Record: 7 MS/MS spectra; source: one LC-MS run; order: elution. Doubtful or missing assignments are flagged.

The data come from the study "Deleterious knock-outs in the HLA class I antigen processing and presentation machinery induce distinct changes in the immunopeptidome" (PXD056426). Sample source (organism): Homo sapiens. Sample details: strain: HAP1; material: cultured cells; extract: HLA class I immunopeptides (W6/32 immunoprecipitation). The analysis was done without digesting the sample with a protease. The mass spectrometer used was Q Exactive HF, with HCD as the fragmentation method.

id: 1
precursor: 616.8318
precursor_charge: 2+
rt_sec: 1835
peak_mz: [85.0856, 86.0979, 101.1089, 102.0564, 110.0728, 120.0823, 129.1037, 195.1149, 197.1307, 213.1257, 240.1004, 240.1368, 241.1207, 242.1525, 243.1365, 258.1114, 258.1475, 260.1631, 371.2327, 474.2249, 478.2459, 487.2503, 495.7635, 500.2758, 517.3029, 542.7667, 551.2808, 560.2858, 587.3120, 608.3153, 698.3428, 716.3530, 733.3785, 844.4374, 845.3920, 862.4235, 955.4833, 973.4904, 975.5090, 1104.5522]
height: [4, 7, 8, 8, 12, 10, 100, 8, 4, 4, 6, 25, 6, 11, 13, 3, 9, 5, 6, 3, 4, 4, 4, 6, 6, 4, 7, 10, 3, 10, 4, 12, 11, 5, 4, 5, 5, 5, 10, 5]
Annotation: 260.1631 is y2, 517.3029 is y4, 733.3785 is y6, 862.4235 is y7, 975.5090 is y8, 1104.5522 is y9, 258.1475 is b2, 371.2327 is b3, 500.2758 is b4, 587.3120 is b5, 716.3530 is b6, 973.4904 is b8, 487.2503 is b8²⁺, 551.2808 is b9²⁺, 242.1525 is y2-H2O, 243.1365 is y2-NH3, 845.3920 is y7-NH3, 240.1368 is b2-H2O, 241.1207 is b2-NH3, 698.3428 is b6-H2O, 955.4833 is b8-H2O, 478.2459 is b8-H2O²⁺, 542.7667 is b9-NH3²⁺, 101.1089 is a1, 608.3153 is parent-NH3²⁺, 240.1004 is internal-EQ-H2O, 258.1114 is internal-EQ, 474.2249 is internal-ESEK, 86.0979 is imm(L/I), 102.0564 is imm(E)
Assignment: KELESEKEQL
Probability correct: 0.99
Explained intensity: 57%
Organism: Homo sapiens
Precursor neutral mass: 1231.649 Da
Residues the ladder does not order: K7-E8

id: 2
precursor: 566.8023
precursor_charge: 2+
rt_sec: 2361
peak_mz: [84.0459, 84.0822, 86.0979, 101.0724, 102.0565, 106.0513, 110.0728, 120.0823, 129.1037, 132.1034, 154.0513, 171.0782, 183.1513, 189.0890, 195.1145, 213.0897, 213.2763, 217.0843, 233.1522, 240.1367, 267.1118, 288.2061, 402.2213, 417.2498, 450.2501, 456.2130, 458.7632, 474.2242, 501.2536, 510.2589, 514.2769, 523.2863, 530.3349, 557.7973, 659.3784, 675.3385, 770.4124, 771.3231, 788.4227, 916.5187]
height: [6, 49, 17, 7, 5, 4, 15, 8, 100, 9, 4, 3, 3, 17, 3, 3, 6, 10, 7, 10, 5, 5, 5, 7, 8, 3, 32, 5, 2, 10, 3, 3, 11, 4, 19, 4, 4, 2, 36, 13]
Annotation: 132.1034 is y1, 288.2061 is y2, 417.2498 is y3, 530.3349 is y4, 659.3784 is y5, 788.4227 is y6, 916.5187 is y7, 458.7632 is y7²⁺, 523.2863 is y8²⁺, 217.0843 is b2, 474.2242 is b4, 501.2536 is b8²⁺, 770.4124 is y6-H2O, 450.2501 is y7-NH3²⁺, 514.2769 is y8-H2O²⁺, 456.2130 is b4-H2O, 189.0890 is a2, 557.7973 is parent-H2O²⁺, 84.0459 is imm(E-H2O), 84.0822 is imm(K-NH3), 86.0979 is imm(L/I), 102.0565 is imm(E)
Assignment: SEKEEIERL
Probability correct: 0.99
Explained intensity: 57%
Organism: Homo sapiens
Precursor neutral mass: 1131.590 Da
Residues the ladder does not order: none

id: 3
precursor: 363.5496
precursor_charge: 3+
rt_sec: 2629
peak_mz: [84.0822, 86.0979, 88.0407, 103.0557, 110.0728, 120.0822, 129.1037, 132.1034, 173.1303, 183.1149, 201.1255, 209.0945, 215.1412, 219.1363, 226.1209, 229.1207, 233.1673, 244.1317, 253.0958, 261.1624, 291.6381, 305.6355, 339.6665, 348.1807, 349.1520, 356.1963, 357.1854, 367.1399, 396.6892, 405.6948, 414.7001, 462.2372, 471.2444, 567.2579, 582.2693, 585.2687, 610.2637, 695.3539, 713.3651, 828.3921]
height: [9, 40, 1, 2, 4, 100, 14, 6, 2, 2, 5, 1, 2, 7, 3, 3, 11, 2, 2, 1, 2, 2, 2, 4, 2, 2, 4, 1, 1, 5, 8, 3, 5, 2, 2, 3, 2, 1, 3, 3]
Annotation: 132.1034 is y1, 471.2444 is b4, 582.2693 is b5-H2O, 215.1412 is a2, 84.0822 is imm(K-NH3), 86.0979 is imm(L/I), 88.0407 is imm(D)
Assignment: ELDIEKTKL
Probability correct: 0.70
Precursor neutral mass: 1087.627 Da

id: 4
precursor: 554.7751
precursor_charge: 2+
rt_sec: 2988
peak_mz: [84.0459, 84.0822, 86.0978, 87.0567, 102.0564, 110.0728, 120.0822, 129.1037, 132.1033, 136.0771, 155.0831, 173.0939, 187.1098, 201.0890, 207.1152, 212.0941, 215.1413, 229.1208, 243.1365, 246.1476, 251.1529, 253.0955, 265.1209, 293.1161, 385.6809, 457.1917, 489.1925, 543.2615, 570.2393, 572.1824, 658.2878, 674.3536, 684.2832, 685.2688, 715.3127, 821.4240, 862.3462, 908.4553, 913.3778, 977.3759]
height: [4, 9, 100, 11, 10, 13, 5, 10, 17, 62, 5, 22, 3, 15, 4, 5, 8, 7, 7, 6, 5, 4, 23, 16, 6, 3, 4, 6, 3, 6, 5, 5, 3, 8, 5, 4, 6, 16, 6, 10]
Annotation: 132.1033 is y1, 674.3536 is y5, 821.4240 is y6, 908.4553 is y7, 201.0890 is b2, 243.1365 is y2-NH3, 173.0939 is a2, 84.0459 is imm(E-H2O), 86.0978 is imm(L/I), 102.0564 is imm(E), 120.0822 is imm(F)
Assignment: AESFEREQL
Probability correct: 0.99
Explained intensity: 44%
Organism: Homo sapiens
Precursor neutral mass: 1107.536 Da
Residues the ladder does not order: A1-E2, E5-Q8
Probable second peptide in the scan: YEIHDGM[Oxidation]NL (2+, m/z 554.25): 246.1476 is y2, 293.1161 is b2, 543.2615 is b4, 658.2878 is b5, 715.3127 is b6, 862.3462 is b7

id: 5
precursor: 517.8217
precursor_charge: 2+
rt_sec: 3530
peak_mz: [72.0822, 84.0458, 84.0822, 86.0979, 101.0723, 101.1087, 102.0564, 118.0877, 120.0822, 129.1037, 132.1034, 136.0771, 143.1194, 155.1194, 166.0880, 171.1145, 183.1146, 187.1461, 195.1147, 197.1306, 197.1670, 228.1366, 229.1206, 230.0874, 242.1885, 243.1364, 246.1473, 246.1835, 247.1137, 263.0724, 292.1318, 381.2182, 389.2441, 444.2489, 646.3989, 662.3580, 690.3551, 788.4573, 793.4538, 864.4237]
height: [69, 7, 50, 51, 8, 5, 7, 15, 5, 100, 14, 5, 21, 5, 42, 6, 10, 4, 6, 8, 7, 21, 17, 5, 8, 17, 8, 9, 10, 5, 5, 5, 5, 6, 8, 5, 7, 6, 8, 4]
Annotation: 132.1034 is y1, 389.2441 is y3, 793.4538 is y7, 242.1885 is b2, 646.3989 is b6, 243.1364 is y2-H2O, 101.1087 is a1, 292.1318 is internal-YAG, 84.0458 is imm(E-H2O), 84.0822 is imm(K-NH3), 86.0979 is imm(L/I), 102.0564 is imm(E), 136.0771 is imm(Y)
Assignment: KLYAGLKEL
Probability correct: 0.90
Explained intensity: 31%
Organism: Homo sapiens
Precursor neutral mass: 1033.629 Da
Residues the ladder does not order: K1-L2, Y3-L6, K7-E8

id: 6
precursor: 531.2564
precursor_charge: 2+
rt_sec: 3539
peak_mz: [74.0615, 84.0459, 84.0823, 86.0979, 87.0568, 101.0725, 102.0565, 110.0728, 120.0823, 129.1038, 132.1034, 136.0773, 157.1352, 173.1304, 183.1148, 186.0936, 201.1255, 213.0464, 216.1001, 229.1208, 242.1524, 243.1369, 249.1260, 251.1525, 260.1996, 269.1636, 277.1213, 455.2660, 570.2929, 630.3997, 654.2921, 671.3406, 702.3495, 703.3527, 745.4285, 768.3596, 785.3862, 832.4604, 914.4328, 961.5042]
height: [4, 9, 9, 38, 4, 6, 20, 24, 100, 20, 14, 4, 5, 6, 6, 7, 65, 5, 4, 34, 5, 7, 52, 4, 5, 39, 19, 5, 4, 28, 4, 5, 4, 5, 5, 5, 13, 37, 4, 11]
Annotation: 132.1034 is y1, 269.1636 is y2, 455.2660 is y4, 570.2929 is y5, 671.3406 is y6, 785.3862 is y7, 914.4328 is y8, 277.1213 is b2, 251.1525 is y2-H2O, 768.3596 is y7-NH3, 249.1260 is a2, 216.1001 is internal-NT, 74.0615 is imm(T), 84.0459 is imm(E-H2O), 86.0979 is imm(L/I), 87.0568 is imm(N), 102.0565 is imm(E), 110.0728 is imm(H), 120.0823 is imm(F)
Assignment: FENTDSVHL
Probability correct: 0.99
Explained intensity: 57%
Organism: Homo sapiens
Precursor neutral mass: 1060.498 Da
Residues the ladder does not order: S6-V7

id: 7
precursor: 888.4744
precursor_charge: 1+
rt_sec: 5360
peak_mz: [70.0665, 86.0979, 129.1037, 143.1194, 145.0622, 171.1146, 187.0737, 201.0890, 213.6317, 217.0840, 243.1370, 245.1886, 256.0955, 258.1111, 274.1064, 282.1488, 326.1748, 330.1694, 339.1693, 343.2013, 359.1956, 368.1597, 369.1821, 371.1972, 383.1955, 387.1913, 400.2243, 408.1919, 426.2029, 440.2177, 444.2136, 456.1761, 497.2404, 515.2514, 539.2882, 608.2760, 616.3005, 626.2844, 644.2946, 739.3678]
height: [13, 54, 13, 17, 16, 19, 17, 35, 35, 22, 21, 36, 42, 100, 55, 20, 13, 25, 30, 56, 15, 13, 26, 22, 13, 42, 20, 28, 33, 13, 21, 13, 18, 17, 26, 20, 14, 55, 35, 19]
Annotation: 245.1886 is y2, 201.0890 is b2, 258.1111 is b3, 371.1972 is b4, 515.2514 is b6, 644.2946 is b7, 497.2404 is b6-H2O, 626.2844 is b7-H2O, 739.3678 is b8-H2O, 343.2013 is a4, 616.3005 is a7, 256.0955 is internal-GSE-H2O, 274.1064 is internal-GSE, 330.1694 is internal-SEL, 387.1913 is internal-LGSE, 86.0979 is imm(L/I)
Assignment: AEGLGSELL
Probability correct: 0.85
Also possible: DAAVASELL (confidence 0.10)
The fragments do not clearly separate these candidates.
Explained intensity: 57%
Organism: Homo sapiens
Precursor neutral mass: 887.467 Da
Residues the ladder does not order: A1-E2, G5-S6